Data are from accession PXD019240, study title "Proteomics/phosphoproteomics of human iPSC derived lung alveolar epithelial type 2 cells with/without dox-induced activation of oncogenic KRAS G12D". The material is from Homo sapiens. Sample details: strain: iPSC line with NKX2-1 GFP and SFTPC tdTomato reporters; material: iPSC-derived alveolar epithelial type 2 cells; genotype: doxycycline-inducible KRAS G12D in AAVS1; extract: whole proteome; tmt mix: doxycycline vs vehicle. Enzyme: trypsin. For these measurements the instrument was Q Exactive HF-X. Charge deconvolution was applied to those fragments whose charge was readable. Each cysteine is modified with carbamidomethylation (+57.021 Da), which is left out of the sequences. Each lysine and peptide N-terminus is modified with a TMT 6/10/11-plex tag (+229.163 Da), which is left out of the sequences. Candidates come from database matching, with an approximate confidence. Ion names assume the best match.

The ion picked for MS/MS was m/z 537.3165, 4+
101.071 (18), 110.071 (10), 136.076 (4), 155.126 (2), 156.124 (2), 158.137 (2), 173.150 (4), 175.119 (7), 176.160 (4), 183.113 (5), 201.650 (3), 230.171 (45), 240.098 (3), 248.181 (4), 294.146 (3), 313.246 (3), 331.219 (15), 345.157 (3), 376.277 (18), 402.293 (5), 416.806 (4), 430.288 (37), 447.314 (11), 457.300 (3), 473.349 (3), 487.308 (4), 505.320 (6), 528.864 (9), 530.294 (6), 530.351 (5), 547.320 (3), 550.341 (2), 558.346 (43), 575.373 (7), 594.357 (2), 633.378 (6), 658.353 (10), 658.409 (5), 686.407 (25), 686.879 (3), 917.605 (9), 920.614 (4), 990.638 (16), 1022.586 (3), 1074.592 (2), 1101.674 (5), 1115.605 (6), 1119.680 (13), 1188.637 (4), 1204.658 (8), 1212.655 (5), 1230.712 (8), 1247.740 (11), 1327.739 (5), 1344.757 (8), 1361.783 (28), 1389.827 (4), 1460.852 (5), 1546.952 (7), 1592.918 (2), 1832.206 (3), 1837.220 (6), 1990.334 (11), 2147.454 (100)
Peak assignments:
- 376.277: y(1) +K
- 505.320: y(2) +E
- 633.378: y(3) +Q
- 990.638: y(4) +K
- 1119.680: y(5) +E
- 1247.740: y(6) +Q
- 1361.783: y(7) +N
- 1460.852: y(8) +V
- 331.219: b(1) +T
- 430.288: b(2) +V
- 558.346: b(3) +Q
- 686.407: b(4) +Q
- 487.308: y(2)-18
- 1101.674: y(5)-18
- 1230.712: y(6)-17
- 1344.757: y(7)-17
- 402.293: a(2)
- 530.351: a(3)
- 658.409: a(4)
- 101.071: imm. Q
- 230.171: tag ion
Call: TVQQVNQEKQEK
Conf.: very high
Other candidates: none found
PTMs: only the fixed ones | Formula: C84[13C]12H163N22[15N]3O29 | Calculated monoisotopic mass: 2145.2362 Da | Bond coverage: 11 of 11 | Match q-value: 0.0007 | Precursor neutral mass: 2145.237 Da | Residues the ladder does not order: none